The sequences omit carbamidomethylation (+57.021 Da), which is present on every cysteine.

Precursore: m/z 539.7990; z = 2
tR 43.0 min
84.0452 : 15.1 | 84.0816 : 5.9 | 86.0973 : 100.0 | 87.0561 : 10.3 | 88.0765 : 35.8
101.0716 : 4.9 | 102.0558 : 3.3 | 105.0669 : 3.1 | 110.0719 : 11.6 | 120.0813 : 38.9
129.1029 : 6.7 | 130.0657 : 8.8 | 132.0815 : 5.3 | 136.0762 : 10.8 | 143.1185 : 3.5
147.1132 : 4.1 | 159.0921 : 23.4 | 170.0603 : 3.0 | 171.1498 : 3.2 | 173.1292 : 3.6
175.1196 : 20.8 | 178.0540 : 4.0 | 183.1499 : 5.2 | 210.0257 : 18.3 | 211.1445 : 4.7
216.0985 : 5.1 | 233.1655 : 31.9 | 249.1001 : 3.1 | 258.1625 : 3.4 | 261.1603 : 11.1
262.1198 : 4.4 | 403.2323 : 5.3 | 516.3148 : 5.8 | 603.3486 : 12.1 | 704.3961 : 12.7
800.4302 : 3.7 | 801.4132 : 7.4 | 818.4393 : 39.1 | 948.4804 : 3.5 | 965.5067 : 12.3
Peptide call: IFNTSILDR (prob. 99%)
PTMs: none | Precursor error: +1.5 ppm | Backbone bonds with an ion: 7 of 8 | From protein: Mannose-1-phosphate guanyltransferase (MPG1, Q4I1Y5) | Location: 178-186 | Organism: Gibberella zeae | Neutral mass: 1077.583 Da | Specificity: one end was not made by the enzyme
Fragment ions:
86.0973,Imm-L/I
87.0561,Imm-N
120.0813,Imm-F
175.1196,y_1
216.0985,internal NT
233.1655,a_2
261.1603,b_2
262.1198,internal FN
403.2323,y_3
516.3148,y_4
603.3486,y_5
704.3961,y_6
800.4302,y_7-H2O
801.4132,y_7-NH3
818.4393,y_7
948.4804,y_8-NH3
965.5067,y_8

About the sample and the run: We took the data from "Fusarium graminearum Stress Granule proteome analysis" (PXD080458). The sample comes from Fusarium graminearum. Conditions of this sample: extract: stress granule-enriched fraction. Protein digestion was performed with trypsin. MS/MS acquired on Q Exactive.